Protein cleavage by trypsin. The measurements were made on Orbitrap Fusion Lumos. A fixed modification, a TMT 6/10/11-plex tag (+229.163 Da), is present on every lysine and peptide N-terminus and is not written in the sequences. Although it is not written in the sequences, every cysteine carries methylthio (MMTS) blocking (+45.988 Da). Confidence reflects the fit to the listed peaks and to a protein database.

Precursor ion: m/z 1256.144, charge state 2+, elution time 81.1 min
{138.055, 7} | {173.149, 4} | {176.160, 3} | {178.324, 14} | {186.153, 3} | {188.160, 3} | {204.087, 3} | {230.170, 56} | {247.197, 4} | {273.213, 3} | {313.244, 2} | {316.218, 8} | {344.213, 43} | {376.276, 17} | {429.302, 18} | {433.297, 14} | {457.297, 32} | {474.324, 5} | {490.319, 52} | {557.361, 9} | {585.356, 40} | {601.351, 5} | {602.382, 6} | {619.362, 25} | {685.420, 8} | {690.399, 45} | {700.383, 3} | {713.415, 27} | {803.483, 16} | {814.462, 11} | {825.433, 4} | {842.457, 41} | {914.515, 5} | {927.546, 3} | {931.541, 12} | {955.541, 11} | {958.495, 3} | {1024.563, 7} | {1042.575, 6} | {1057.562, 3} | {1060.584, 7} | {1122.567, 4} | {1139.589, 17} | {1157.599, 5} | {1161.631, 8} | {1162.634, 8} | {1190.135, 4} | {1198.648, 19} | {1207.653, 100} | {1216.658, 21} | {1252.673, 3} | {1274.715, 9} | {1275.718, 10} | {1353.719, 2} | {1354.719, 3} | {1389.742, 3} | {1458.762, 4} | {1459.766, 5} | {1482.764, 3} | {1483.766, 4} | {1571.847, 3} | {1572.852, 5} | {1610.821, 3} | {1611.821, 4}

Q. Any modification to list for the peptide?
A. Reportable modification: yes; phosphorylation on S7.

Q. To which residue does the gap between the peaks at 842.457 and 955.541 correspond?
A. A residue mass of 113.084, that of leucine or isoleucine (L/I), matches the observed gap of 113.084.

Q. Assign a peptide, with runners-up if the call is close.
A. NLQQEIS[+79.9663]DLTEQIAEGGK
Estimated confidence: 99%

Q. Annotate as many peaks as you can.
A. {"230.170": "cleaved tag", "490.319": "y3", "690.399": "y5", "344.213": "b1", "842.457": "b5", "585.356": "b3", "457.297": "b2", "713.415": "b4", "619.362": "y4", "429.302": "a2", "1139.589": "b8-H3PO4", "376.276": "y1", "803.483": "y6", "433.297": "y2", "931.541": "y7", "955.541": "b6", "814.462": "a5", "1275.718": "y10 13C", "557.361": "a3", "1274.715": "y10", "316.218": "a1", "1162.634": "y9 13C", "685.420": "a4", "1161.631": "y9", "1060.584": "y8", "1024.563": "b7-H3PO4", "1042.575": "y8-H2O", "914.515": "y7-NH3", "601.351": "y4-H2O", "1459.766": "y12-H3PO4 13C", "1572.852": "y13-H3PO4 13C", "1611.821": "b12-H3PO4 13C", "825.433": "b5-NH3", "1483.766": "b11-H3PO4 13C", "1458.762": "y12-H3PO4", "1252.673": "b9-H3PO4", "1354.719": "b10-H3PO4 13C", "927.546": "a6", "1610.821": "b12-H3PO4", "1571.847": "y13-H3PO4", "1389.742": "y11", "1482.764": "b11-H3PO4", "1353.719": "b10-H3PO4"}

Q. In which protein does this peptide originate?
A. Myosin-2 (Myh2, G3UW82), residues 1511 to 1528 (not unique: other genes encoding it, 3).

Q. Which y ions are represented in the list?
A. y1, y2, y3, y4, y5, y6, y7, y8, y9, y10 and y11.

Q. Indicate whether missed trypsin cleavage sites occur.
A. No missed sites.